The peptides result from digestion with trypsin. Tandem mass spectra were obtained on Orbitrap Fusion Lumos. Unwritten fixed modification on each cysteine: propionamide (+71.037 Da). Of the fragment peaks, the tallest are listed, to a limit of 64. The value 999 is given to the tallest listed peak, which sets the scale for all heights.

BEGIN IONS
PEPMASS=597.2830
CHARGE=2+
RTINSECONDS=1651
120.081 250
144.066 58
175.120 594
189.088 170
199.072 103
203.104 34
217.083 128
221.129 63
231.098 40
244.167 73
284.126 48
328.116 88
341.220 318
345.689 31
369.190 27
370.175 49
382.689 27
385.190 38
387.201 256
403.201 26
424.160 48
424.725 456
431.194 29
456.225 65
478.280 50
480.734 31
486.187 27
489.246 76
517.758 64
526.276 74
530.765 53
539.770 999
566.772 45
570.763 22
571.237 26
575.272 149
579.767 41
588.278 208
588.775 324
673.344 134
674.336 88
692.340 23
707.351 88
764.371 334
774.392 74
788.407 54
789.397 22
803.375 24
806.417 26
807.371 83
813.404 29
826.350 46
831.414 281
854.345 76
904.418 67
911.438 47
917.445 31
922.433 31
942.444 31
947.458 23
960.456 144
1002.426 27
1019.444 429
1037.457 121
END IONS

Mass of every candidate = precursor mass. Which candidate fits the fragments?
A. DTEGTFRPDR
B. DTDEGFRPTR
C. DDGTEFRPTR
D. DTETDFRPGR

DTEGTFRPDR, labeled A.

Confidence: 99%
Ion assignments: y1 175.120 | y3 387.201 | y5++ 345.689 | y7++ 424.725 | y8++ 489.246 | y9++ 539.770 | b2 217.083 | b7 807.371 | b8 904.418 | b9 1019.444 | y3-H2O 369.190 | y3-NH3 370.175 | y4-NH3 526.276 | y5-NH3 673.344 | y6-NH3 774.392 | y7-NH3 831.414 | y8-NH3 960.456 | y8-NH3++ 480.734 | y9-H2O++ 530.765 | b2-H2O 199.072 | b3-H2O 328.116 | b5-H2O 486.187 | b9-NH3 1002.426 | a2 189.088 | p-H2O++ 588.278 | p-NH3++ 588.775 | internal TE-CO 203.104 | internal TE 231.098 | F immonium 120.081